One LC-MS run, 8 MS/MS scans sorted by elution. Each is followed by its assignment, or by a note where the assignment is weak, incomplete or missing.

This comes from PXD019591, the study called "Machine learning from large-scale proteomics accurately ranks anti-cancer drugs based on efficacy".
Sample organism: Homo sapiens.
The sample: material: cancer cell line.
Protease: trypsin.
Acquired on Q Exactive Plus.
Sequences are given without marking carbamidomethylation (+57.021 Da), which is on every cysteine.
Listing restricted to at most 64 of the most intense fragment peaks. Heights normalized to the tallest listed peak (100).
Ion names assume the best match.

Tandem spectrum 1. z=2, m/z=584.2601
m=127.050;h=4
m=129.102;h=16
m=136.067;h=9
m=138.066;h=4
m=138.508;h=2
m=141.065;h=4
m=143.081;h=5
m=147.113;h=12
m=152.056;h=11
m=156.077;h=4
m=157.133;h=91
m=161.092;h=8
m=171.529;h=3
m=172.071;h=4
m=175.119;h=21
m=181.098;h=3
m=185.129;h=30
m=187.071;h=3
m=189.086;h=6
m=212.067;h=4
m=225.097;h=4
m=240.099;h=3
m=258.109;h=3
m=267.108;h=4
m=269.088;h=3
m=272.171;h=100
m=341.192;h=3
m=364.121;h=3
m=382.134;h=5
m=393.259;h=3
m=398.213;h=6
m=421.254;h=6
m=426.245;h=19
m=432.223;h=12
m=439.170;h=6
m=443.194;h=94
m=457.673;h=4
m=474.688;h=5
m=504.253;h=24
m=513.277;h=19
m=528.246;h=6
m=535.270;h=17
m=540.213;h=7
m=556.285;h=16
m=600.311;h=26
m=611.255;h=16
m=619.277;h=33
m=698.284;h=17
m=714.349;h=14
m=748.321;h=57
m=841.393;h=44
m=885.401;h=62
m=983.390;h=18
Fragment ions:
y1 +R: 175.119
y2 +P: 272.171
y3 +S(+79.97): 439.170
y4 +T: 540.213
y5 +A: 611.255
y6 +S: 698.284
y9 +GNN: 983.390
b2 +AI: 185.129
y3-H3PO4: 341.192
y5-H3PO4: 513.277
y6-H3PO4: 600.311
y7-H3PO4: 714.349
a2: 157.133
precursor-H3PO4 2+: 535.270
int. GN: 172.071
Sequence: AIGNNSATS(+79.97)PR
Match probability: 0.99
Other candidates: none
Another precursor seems to contribute: LGIHEDSQNR (2+, m/z 584.79): b4 421.254, y4 504.253, y5 619.277, y6 748.321

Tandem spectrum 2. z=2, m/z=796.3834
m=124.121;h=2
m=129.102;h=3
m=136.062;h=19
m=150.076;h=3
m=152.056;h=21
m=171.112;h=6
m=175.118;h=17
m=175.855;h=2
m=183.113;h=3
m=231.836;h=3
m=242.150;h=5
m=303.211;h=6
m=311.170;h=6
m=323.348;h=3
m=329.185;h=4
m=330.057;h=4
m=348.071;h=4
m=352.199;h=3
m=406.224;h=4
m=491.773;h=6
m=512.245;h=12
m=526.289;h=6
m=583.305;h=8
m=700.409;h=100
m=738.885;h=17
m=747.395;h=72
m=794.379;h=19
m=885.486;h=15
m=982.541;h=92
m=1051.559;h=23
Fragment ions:
y1 +R: 175.118
y2 +K: 303.211
y6: 700.409
y8 +GQ: 885.486
y9 +P: 982.541
y9 2+: 491.773
b2 +LG: 171.112
b3 +A: 242.150
y7-NH3 2+: 406.224
y10-H3PO4: 1051.559
y10-H3PO4 2+: 526.289
y11-H3PO4 2+: 583.305
b4-H2O: 311.170
b6-H3PO4: 512.245
b9-H3PO4: 794.379
precursor-H3PO4 2+: 747.395
Sequence: LGASNS(+79.97)PGQPNSVKR
Match probability: 0.99
Other candidates: none

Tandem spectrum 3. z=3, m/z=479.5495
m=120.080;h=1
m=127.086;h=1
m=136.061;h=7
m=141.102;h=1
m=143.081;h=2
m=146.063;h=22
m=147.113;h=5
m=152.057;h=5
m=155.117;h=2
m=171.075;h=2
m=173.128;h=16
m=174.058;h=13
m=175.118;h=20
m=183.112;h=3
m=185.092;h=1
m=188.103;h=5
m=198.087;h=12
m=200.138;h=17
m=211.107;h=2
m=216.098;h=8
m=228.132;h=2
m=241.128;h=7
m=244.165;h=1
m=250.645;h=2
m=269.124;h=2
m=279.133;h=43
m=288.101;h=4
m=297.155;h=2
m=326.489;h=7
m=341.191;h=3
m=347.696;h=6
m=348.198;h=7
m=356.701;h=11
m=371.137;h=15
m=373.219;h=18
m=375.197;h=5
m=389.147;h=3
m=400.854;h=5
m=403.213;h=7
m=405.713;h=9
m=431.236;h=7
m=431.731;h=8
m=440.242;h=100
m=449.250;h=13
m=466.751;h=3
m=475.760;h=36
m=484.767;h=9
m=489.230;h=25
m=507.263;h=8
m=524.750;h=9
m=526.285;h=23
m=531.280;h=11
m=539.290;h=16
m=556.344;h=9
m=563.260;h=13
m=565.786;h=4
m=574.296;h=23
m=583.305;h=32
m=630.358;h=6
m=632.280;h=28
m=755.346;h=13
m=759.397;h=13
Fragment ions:
y1 +R: 175.118
y3 +PT: 373.219
y8 2+: 489.230
y9 2+ +A: 524.750
b1 +(+42.01)-M: 174.058
b2 +N: 288.101
b3 +T: 389.147
y5-H3PO4: 539.290
y6-H3PO4 2+: 348.198
y8-H3PO4 2+: 440.242
y9-H3PO4 2+: 475.760
y10-H3PO4 2+: 526.285
y11-H3PO4 2+: 583.305
b3-H2O: 371.137
a1: 146.063
int. PS: 185.092
int. NT-CO: 188.103
int. NT-H2O: 198.087
int. NT: 216.098
int. PSR: 341.191
Sequence: (+42.01)-MNTAPSRPS(+79.97)PTR
Match probability: 0.95
Other candidates: none

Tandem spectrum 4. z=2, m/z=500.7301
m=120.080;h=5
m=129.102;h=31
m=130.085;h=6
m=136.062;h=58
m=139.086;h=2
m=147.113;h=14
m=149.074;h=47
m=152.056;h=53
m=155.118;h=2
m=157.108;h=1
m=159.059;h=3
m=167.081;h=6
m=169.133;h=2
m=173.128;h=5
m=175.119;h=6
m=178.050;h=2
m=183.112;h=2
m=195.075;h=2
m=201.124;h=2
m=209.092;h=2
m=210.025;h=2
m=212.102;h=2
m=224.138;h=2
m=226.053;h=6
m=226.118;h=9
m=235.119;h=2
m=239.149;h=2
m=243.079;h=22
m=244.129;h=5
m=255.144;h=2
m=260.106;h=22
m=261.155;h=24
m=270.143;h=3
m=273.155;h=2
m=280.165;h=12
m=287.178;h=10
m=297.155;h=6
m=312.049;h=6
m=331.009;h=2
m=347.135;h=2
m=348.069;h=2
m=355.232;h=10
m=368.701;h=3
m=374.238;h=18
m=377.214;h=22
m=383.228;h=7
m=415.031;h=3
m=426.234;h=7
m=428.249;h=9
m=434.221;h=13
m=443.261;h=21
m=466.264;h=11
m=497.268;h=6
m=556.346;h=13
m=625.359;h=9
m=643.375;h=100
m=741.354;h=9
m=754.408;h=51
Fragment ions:
y1 +K: 147.113
y2 +N: 261.155
y3 +L: 374.238
y6 +SLS(+79.97): 741.354
b2 +MQ: 260.106
b3 +S: 347.135
y1-H2O: 129.102
y1-NH3: 130.085
y2-NH3: 244.129
y4-H3PO4: 443.261
y5-H3PO4: 556.346
y6-H3PO4: 643.375
b2-NH3: 243.079
Sequence: MQSLS(+79.97)LNK
Match probability: 0.98
Other candidates: none

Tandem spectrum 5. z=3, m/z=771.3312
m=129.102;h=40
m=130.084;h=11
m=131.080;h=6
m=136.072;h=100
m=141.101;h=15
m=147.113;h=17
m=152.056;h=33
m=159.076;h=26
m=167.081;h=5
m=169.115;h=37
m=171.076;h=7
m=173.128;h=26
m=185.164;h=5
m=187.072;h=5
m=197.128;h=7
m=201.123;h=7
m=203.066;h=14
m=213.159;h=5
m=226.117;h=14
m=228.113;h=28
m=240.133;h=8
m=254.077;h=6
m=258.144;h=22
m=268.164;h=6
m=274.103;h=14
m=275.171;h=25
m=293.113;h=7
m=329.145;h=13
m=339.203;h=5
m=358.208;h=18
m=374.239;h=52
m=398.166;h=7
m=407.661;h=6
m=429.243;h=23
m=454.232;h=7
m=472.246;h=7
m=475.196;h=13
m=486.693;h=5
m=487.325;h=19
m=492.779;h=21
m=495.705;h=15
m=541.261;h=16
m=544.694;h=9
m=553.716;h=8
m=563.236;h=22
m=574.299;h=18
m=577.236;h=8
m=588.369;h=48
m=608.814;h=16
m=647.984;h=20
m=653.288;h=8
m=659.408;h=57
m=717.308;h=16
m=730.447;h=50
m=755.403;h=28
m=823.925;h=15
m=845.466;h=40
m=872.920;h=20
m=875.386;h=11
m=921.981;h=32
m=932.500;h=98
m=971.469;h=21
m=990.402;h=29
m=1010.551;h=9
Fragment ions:
y1 +K: 147.113
y2 +Q: 275.171
y3 +V: 374.239
y4 +I: 487.325
y5 +T: 588.369
y6 +A: 659.408
y7 +A: 730.447
y8 +D: 845.466
y9 +S: 932.500
b2 +TG: 159.076
b10 2+: 544.694
y1-H2O: 129.102
y1-NH3: 130.084
y2-NH3: 258.144
b4-H3PO4: 329.145
b9-H3PO4: 875.386
b10-H3PO4: 990.402
b10-H3PO4 2+: 495.705
b11-H3PO4 2+: 577.236
a2: 131.080
int. IV-CO: 185.164
int. DA: 187.072
int. SD: 203.066
int. IV: 213.159
int. SDA: 274.103
int. YE: 293.113
Sequence: TGS(+79.97)TSSKEDDYESDAATIVQK
Match probability: 0.40
Other candidates: TGSTS(+79.97)SKEDDYESDAATIVQK (0.20); TGST(+79.97)SSKEDDYESDAATIVQK (0.20); TGSTSS(+79.97)KEDDYESDAATIVQK (0.15)
Too few site-determining ions to place the modification firmly.

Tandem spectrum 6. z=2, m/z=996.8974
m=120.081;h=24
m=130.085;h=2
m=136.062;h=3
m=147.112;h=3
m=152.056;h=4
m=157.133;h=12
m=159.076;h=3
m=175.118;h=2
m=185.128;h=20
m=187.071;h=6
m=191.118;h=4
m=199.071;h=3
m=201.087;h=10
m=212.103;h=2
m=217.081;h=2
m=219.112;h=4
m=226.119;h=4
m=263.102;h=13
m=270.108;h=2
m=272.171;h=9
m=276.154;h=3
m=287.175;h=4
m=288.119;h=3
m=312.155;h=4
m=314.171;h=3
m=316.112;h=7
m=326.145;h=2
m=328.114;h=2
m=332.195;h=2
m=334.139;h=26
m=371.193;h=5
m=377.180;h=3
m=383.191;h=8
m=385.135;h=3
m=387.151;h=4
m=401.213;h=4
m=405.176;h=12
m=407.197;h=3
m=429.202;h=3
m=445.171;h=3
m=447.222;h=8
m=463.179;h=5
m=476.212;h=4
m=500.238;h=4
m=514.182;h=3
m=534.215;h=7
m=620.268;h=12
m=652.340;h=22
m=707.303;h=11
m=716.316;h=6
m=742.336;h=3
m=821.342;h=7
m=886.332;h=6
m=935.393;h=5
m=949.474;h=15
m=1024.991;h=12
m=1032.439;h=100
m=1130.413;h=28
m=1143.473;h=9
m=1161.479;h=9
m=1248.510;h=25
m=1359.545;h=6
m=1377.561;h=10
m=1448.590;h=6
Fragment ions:
y1 +K: 147.112
y2 +E: 276.154
y3 +M: 407.197
y10: 1130.413
b2 +IA: 185.128
b3 +F: 332.195
b4 +D: 447.222
y1-NH3: 130.085
y4-H3PO4: 476.212
y6-H3PO4: 620.268
y7-H3PO4: 707.303
y8-H3PO4: 821.342
y9-H3PO4: 935.393
y10-H3PO4: 1032.439
y11-H3PO4: 1161.479
y12-H3PO4: 1248.510
y13-H3PO4: 1377.561
y14-H3PO4: 1448.590
b7-H2O: 716.316
a2: 157.133
int. DA-CO: 159.076
int. DA: 187.071
int. AF-CO: 191.118
int. ES-H2O: 199.071
int. AE: 201.087
int. PN: 212.103
int. ES: 217.081
int. AF: 219.112
int. FD: 263.102
int. AES-H2O: 270.108
int. AES: 288.119
int. DAE: 316.112
int. PNN: 326.145
int. AFD: 334.139
int. AFDA: 405.176
int. FDAE: 463.179
immonium F: 120.081
Sequence: IAFDAESEPNNSSGS(+79.97)MEK
Match probability: 0.80
Other candidates: IAFDAESEPNNSS(+79.97)GSMEK (0.15)
Too few site-determining ions to place the modification firmly.

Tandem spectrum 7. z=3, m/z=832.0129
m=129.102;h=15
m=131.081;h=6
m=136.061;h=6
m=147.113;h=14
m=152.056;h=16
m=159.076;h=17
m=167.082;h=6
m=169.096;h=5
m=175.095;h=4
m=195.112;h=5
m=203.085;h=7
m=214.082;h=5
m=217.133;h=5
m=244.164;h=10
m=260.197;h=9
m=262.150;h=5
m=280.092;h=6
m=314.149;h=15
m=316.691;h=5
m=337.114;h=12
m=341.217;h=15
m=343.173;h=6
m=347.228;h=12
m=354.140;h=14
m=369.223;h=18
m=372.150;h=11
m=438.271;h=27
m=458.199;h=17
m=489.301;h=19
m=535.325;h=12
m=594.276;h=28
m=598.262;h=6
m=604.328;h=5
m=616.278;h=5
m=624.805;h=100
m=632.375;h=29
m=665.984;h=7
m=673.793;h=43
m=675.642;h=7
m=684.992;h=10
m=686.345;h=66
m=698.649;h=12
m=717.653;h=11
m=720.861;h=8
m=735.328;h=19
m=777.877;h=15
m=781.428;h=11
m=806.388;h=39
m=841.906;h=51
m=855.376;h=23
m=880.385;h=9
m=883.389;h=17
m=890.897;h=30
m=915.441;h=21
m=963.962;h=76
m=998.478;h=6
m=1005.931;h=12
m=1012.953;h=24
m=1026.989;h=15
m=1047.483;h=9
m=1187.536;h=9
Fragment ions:
y1 +K: 147.113
y2 +L: 260.197
y3 +S: 347.228
y5 +AA: 489.301
y6 +D: 604.328
y10: 1047.483
y13 2+ +PAR: 686.345
y16 2+ +GNS(+79.97): 855.376
y17 2+ +A: 890.897
y19 2+ +PF: 1012.953
b2 +TG: 159.076
y1-H2O: 129.102
y14-H3PO4 2+: 720.861
y15-H3PO4 2+: 777.877
y16-H3PO4 2+: 806.388
y17-H3PO4 2+: 841.906
y18-H3PO4 2+: 915.441
y19-H3PO4 2+: 963.962
b5-H3PO4: 372.150
a2: 131.081
int. PA: 169.096
int. REG: 343.173
Sequence: TGSGS(+79.97)PFAGNS(+79.97)PAREGEQDAASLK
Match probability: 0.70
Other candidates: TGS(+79.97)GSPFAGNS(+79.97)PAREGEQDAASLK (0.25)
Too few site-determining ions to place the modification firmly.

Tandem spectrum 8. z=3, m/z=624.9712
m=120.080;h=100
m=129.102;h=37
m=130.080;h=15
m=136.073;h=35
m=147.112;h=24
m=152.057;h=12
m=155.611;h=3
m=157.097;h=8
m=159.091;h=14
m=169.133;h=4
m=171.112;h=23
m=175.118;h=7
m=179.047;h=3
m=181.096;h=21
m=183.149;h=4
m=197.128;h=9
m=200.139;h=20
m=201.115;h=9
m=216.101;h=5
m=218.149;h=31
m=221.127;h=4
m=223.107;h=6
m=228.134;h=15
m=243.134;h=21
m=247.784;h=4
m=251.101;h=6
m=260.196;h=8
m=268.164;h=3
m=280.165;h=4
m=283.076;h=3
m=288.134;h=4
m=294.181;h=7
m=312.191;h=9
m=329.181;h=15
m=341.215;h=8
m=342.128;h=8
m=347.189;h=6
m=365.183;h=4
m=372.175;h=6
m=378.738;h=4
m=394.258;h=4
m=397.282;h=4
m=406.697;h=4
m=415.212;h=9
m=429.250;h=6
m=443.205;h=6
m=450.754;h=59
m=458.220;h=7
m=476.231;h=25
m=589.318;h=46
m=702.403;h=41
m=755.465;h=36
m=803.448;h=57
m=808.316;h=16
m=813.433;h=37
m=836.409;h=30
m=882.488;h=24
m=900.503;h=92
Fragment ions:
y1 +K: 147.112
y2 +A: 218.149
y3 +E: 347.189
y4 +E: 476.231
y5 +L: 589.318
y6 +I: 702.403
y7 +T: 803.448
y8 +P: 900.503
y8 2+: 450.754
y1-H2O: 129.102
y2-H2O: 200.139
y3-H2O: 329.181
y4-H2O: 458.220
y8-H2O: 882.488
b7-H2O: 808.316
int. LE: 243.134
int. PTI-H2O: 294.181
int. PTI: 312.191
int. LEE: 372.175
immonium F: 120.080
Sequence: VSKNS(+79.97)ETFPTILEEAK
Match probability: 0.70
Other candidates: VS(+79.97)KNSETFPTILEEAK (0.15); VSKNSET(+79.97)FPTILEEAK (0.10)
Too few site-determining ions to place the modification firmly.